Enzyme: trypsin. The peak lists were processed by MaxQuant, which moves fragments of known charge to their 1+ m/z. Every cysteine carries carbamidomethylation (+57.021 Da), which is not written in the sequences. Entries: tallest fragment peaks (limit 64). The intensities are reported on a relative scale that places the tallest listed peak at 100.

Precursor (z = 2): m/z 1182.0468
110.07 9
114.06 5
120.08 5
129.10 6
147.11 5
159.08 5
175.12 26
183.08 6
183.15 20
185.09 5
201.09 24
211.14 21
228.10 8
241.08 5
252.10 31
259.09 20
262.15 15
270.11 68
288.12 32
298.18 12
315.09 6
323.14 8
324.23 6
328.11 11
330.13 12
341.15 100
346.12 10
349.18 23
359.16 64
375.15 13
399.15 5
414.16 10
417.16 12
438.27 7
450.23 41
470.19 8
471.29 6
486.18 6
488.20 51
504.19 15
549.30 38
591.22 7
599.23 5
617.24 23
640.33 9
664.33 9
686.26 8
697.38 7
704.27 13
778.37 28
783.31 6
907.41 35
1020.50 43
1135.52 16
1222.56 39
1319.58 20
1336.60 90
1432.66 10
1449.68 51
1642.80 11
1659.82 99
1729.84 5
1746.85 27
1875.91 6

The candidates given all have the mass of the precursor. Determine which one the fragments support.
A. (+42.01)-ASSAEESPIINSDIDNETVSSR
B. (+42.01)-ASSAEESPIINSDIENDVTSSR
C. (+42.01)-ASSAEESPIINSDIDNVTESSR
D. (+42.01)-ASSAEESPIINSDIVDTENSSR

Answer B: (+42.01)-ASSAEESPIINSDIENDVTSSR. Matching the b and y ions to the spectrum gives 20 for A, 23 for B, 19 for C and 19 for D.

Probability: 0.99
Fragment annotation:
m/z 175.12: y1
m/z 262.15: y2
m/z 349.18: y3
m/z 450.23: y4
m/z 549.30: y5
m/z 664.33: y6
m/z 778.37: y7
m/z 907.41: y8
m/z 1020.50: y9
m/z 1135.52: y10
m/z 1222.56: y11
m/z 1336.60: y12
m/z 1449.68: y13
m/z 1659.82: y15
m/z 1746.85: y16
m/z 1875.91: y17
m/z 114.06: b1
m/z 201.09: b2
m/z 288.12: b3
m/z 359.16: b4
m/z 488.20: b5
m/z 617.24: b6
m/z 704.27: b7
m/z 1319.58: y12-NH3
m/z 1432.66: y13-NH3
m/z 1642.80: y15-NH3
m/z 183.08: b2-H2O
m/z 270.11: b3-H2O
m/z 341.15: b4-H2O
m/z 470.19: b5-H2O
m/z 599.23: b6-H2O
m/z 686.26: b7-H2O
m/z 783.31: b8-H2O
m/z 159.08: int(SA)
m/z 183.15: int(PI-CO)
m/z 185.09: int(SP)
m/z 211.14: int(PI)
m/z 241.08: int(EE-H2O)
m/z 259.09: int(EE)
m/z 298.18: int(SPI)
m/z 324.23: int(PII)
m/z 328.11: int(EES-H2O)
m/z 330.13: int(AEE)
m/z 346.12: int(EES)
m/z 375.15: int(SSAE)
m/z 417.16: int(SAEE)
m/z 438.27: int(PIIN)
m/z 640.33: int(PIINSD)